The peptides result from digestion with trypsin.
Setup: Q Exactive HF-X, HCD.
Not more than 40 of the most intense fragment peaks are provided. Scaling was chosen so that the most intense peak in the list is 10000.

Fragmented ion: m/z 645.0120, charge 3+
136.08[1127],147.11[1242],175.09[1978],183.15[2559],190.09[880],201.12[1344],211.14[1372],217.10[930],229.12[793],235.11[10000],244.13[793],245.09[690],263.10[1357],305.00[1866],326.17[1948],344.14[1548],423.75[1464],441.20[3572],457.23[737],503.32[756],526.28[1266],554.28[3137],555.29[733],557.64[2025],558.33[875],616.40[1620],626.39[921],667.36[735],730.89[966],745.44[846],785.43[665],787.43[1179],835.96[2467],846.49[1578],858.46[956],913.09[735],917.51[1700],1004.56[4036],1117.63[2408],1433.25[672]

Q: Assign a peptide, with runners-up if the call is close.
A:
1) DFPLDDLLSATELDKIK (0.99)

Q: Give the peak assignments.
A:
- y(1), 147.11
- int(PL-CO), 183.15
- int(LS), 201.12
- int(PL), 211.14
- int(LD), 229.12
- a(2), 235.11
- int(DK), 244.13
- b(2)-H2O, 245.09
- b(2), 263.10
- int(PLD), 326.17
- int(LDD), 344.14
- y(7)(2+), 423.75
- int(PLDD), 441.20
- y(4), 503.32
- int(PLDDL), 554.28
- y(15)(3+), 557.64
- y(5), 616.40
- y(13)(2+), 730.89
- y(6), 745.44
- y(14)(2+), 787.43
- y(15)(2+), 835.96
- y(7), 846.49
- y(8), 917.51
- y(9), 1004.56
- y(10), 1117.63